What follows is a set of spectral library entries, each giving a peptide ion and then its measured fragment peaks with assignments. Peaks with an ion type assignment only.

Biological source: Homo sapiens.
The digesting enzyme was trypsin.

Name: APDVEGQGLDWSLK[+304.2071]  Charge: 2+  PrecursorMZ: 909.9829
-----
{101.071, 4} = imm. Q
{141.102, 29} = a2+
{159.092, 9} = imm. W
{169.097, 23} = b2+
{185.092, 10} = internal PD-CO
{213.087, 100} = internal PD
{229.118, 8} = internal VE
{243.109, 5} = internal GQG
{266.113, 12} = b3-H2O+
{284.124, 95} = b3+
{297.119, 13} = internal EGQ-H2O
{305.214, 11} = intact tag
{312.155, 39} = internal PDV
{315.130, 4} = internal EGQ
{355.198, 42} = a4+
{383.192, 20} = b4+
{441.198, 22} = internal PDVE
{451.320, 93} = y1+
{484.242, 7} = a5+
{498.219, 4} = internal PDVEG
{512.235, 13} = b5+
{564.404, 35} = y2+
{626.277, 4} = internal PDVEGQ
{651.436, 46} = y3+
{837.515, 31} = y4+
{952.542, 21} = y5+
{1122.648, 10} = y7+
-----
Est. probability: 99%

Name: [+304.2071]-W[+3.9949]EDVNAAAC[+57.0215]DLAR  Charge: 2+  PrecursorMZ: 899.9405
-----
{112.087, 11} = imm. R-NH3
{158.092, 16} = y1-NH3+
{175.119, 85} = y1+
{229.130, 10} = y2-NH3+
{246.156, 11} = y2+
{276.065, 12} = internal C[+57.0215]D
{305.214, 19} = intact tag
{347.102, 10} = internal AC[+57.0215]D
{359.240, 100} = y3+
{389.149, 9} = internal C[+57.0215]DL
{474.266, 10} = y4+
{495.289, 23} = b1+
{624.332, 8} = b2+
{705.335, 8} = y6+
{739.359, 39} = b3+
{776.373, 10} = y7+
{838.428, 11} = b4+
{847.409, 13} = y8+
{944.425, 8} = y9-NH3+
{952.470, 13} = b5+
{961.453, 13} = y9+
{1023.507, 25} = b6+
{1060.520, 59} = y10+
{1094.544, 8} = b7+
{1175.547, 18} = y11+
{1304.587, 11} = y12+
-----
Est. probability: 90%

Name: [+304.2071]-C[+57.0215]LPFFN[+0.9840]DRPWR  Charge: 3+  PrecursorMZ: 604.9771
-----
{112.087, 8} = imm. R-NH3
{120.081, 24} = imm. F
{175.119, 32} = y1+
{217.134, 14} = internal PF-CO
{245.129, 7} = internal PF
{272.135, 7} = internal DR
{284.140, 6} = internal PW
{305.215, 6} = intact tag
{361.198, 5} = y2+
{437.250, 8} = a1+
{441.224, 10} = y3-NH3+
{458.251, 52} = y3+
{465.245, 54} = b1+
{507.225, 6} = internal PFFN[+0.9840]
{550.334, 10} = a2+
{578.329, 42} = b2+
{597.325, 13} = y4-NH3+
{614.352, 77} = y4+
{712.353, 12} = y5-NH3+
{729.379, 100} = y5+
{822.452, 5} = b4+
{844.406, 17} = y6+
{974.454, 6} = y7-NH3+
{1218.571, 9} = y9-NH3+
{1235.595, 15} = y9+
-----
Est. probability: 99%

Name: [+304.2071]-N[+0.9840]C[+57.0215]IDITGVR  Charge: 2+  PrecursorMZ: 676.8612
-----
{112.087, 5} = imm. R-NH3
{158.092, 17} = y1-NH3+
{175.119, 57} = y1+
{229.118, 4} = internal ID
{257.161, 5} = y2-NH3+
{274.187, 5} = y2+
{305.214, 8} = intact tag
{314.182, 10} = y3-NH3+
{331.209, 7} = y3+
{389.149, 13} = internal C[+57.0215]ID
{415.230, 10} = y4-NH3+
{420.241, 44} = b1+
{432.256, 10} = y4+
{527.330, 4} = y5-H2O+
{545.340, 100} = y5+
{580.272, 16} = b2+
{643.341, 5} = y6-NH3+
{660.367, 6} = y6+
{693.356, 4} = b3+
{808.383, 31} = b4+
{933.482, 88} = y8+
-----
Est. probability: 99%

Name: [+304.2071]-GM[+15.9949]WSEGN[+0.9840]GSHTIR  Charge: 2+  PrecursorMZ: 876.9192
-----
{110.072, 13} = imm. H
{175.119, 19} = y1+
{288.203, 5} = y2+
{305.214, 4} = intact tag
{362.237, 8} = b1+
{372.221, 2} = y3-NH3+
{445.272, 5} = b2-CH4SO+
{526.310, 5} = y4+
{652.352, 5} = y6-H2O+
{670.363, 100} = y6+
{767.378, 5} = y7-H2O+
{785.389, 8} = y7+
{842.413, 11} = y8+
{847.426, 2} = b5-CH4SO+
{1019.478, 14} = b7-CH4SO+
{1058.485, 5} = y10+
{1227.534, 4} = b9+
{1244.568, 5} = y11+
-----
Est. probability: 98%